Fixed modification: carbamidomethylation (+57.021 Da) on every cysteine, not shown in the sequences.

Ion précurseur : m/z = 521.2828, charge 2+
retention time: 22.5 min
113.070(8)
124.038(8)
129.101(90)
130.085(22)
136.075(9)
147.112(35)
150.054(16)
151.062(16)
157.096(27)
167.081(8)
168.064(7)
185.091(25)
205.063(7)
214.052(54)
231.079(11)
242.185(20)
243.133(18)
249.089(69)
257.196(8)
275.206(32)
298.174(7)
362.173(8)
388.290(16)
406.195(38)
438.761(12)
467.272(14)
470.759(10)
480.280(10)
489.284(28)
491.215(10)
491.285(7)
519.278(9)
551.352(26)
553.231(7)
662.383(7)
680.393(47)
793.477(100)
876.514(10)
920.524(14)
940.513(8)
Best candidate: TM[Oxidation]IEYLKK (prob. 99%)
Formula: C47H80N10O14S; Calculated mass: 1040.5576 Da; Explained intensity: 78%; Bonds covered: 7 of 7; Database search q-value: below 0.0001; Protein: Uncharacterized protein (Fjoh_2976, A5FFM1); Precursor neutral mass: 1040.551 Da
Peak annotations: y6 793.477, y1-H2O 129.101, b2 249.089, y5 680.393, int. IEY 406.195, y1 147.112, y2 275.206, prec-CH4SO++ 489.284, y4 551.352, b2-CH4SO 185.091, y1-NH3 130.085, int. LK 242.185, int. IE 243.133, y3 388.290, y7-CH4SO++ 438.761, b2-H2O 231.079, b4 491.215, y7++ 470.759, y7-CH4SO 876.514, immonium Y 136.075, int. IEYL 519.278, b3 362.173, y2-H2O 257.196, y7 940.513, y5-H2O 662.383, b3-CH4SO 298.174, int. M[Oxidation]IEY 553.231

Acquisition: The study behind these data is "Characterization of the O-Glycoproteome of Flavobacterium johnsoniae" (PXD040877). The sample is from Flavobacterium johnsoniae UW101. The sample: strain: UW101; material: soluble fraction; extract: SDS-PAGE gel bands, trypsin digest. Peptides were generated by digestion with trypsin. Note that the instrument was Orbitrap Fusion Lumos.